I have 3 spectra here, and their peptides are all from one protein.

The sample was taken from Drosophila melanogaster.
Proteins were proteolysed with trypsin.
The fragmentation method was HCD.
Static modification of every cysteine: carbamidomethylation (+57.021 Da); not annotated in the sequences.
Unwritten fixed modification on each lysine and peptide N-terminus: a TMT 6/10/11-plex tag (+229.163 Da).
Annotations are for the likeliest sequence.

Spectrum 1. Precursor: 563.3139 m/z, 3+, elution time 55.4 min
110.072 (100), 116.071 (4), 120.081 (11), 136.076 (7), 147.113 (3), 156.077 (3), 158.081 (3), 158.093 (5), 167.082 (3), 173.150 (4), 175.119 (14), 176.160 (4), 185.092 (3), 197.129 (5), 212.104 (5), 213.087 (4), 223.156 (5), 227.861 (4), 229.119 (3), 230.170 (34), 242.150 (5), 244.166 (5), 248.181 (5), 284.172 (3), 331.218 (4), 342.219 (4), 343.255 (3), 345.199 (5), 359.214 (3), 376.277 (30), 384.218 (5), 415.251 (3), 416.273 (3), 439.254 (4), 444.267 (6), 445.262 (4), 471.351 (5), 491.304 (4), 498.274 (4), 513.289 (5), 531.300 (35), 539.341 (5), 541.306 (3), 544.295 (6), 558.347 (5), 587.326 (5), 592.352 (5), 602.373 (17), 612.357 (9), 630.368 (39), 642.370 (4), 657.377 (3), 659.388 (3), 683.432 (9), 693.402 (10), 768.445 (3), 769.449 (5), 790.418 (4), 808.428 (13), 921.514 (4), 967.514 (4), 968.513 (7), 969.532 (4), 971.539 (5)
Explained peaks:
110.072	imm H
630.368	b4
531.300	b3
230.170	cleaved tag
376.277	y1
602.373	a4
808.428	y5
693.402	y4
612.357	b4-H2O
444.267	b2
513.289	b3-H2O
345.199	b1
592.352	y3
384.218	b5^2
921.514	y6
498.274	b7^2
491.304	y2
790.418	y5-H2O
229.119	ID internal
416.273	a2
What it could be: {"DVSVHIDTTDK": "99%"}

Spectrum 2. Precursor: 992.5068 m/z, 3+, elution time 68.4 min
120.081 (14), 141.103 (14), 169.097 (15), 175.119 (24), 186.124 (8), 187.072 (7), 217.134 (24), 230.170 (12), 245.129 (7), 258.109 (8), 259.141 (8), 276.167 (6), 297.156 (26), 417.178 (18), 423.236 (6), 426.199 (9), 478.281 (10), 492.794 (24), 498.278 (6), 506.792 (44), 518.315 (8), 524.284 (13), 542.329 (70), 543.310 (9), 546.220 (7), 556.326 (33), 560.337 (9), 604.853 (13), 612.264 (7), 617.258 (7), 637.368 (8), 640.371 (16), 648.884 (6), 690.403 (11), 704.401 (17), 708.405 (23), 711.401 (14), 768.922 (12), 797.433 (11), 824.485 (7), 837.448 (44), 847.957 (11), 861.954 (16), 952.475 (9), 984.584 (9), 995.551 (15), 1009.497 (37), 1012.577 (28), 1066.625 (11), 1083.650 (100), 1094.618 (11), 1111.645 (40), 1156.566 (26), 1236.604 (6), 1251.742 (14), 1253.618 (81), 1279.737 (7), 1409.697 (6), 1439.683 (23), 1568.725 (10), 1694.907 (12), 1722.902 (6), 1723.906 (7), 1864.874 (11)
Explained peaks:
1083.650	a9
1253.618	y11
542.329	b3-H2O
506.792	b8^2
837.448	y7
1111.645	b9
1009.497	y9
556.326	b9^2
1012.577	b8
297.156	PAQ internal
1156.566	y10
175.119	y1
217.134	PF-CO internal
1439.683	y13
708.405	y6
417.178	PFGD internal
704.401	b12^2
861.954	b15^2
640.371	b11^2
169.097	PA internal
995.551	b8-NH3
141.103	PA-CO internal
711.401	b5-NH3
120.081	imm F
1251.742	a11
604.853	b10^2
524.284	y4
768.922	b13^2
1694.907	a15
230.170	cleaved tag
1864.874	y17
797.433	b14^2
1094.618	b9-NH3
1568.725	y14
478.281	b7^2
984.584	a8
543.310	b3-NH3
426.199	PAQE internal
560.337	b3
952.475	y8
637.368	y5
258.109	QE internal
259.141	y2-NH3
824.485	b6-NH3
617.258	PFGDEA internal
187.072	EG internal
1279.737	b11
1723.906	b15 M+1
245.129	PF internal
546.220	PFGDE internal
612.264	PAQEGE internal
423.236	y3
276.167	y2
1236.604	y11-NH3
498.278	b8-NH3^2
1722.902	b15
What it could be: {"SSRPALNGVPAQEGEPFGDEALTFTR": "99%"}

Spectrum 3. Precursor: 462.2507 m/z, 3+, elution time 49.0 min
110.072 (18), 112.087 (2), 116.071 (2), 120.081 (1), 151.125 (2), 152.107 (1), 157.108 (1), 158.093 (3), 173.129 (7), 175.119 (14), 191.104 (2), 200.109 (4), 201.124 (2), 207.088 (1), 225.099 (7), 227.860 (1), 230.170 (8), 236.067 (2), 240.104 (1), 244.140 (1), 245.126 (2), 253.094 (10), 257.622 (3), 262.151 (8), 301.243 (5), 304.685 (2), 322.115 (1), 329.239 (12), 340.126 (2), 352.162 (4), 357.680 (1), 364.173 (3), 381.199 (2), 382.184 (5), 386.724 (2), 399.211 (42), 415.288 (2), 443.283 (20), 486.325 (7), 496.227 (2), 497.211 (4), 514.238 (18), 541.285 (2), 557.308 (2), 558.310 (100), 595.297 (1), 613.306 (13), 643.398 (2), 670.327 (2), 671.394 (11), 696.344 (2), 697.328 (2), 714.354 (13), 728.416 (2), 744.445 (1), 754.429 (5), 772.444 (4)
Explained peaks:
558.310	b3
399.211	y3
443.283	b2
110.072	imm H
514.238	y4
175.119	y1
613.306	y5
714.354	y6
329.239	b1
671.394	b4
253.094	DH internal
262.151	y2
230.170	cleaved tag
173.129	TV-CO internal
225.099	HS internal
754.429	b5-H2O
301.243	a1
382.184	y3-NH3
200.109	y3^2
772.444	b5
497.211	y4-NH3
352.162	VDH internal
158.093	y1-NH3
257.622	y4^2
112.087	imm R-NH3
696.344	y6-H2O
415.288	a2
381.199	y3-H2O
697.328	y6-NH3
191.104	y3-H2O^2
496.227	y4-H2O
201.124	TV internal
541.285	b3-NH3
643.398	a4
245.126	y2-NH3
340.126	DHS internal
595.297	y5-H2O
157.108	y1-H2O
207.088	HS-H2O internal
357.680	y6^2
744.445	a5
244.140	y2-H2O
322.115	DHS-H2O internal
What it could be: {"VNDLTVDHSR": "99%"}

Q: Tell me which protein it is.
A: Staphylococcal nuclease domain-containing protein 1 (Tudor-SN, Q9W0S7).

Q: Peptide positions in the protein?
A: VNDLTVDHSR (513-522), SSRPALNGVPAQEGEPFGDEALTFTR (573-598), DVSVHIDTTDK (605-615).

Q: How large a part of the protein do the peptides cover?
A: The coverage comes to 47 of 926 residues, or 5%.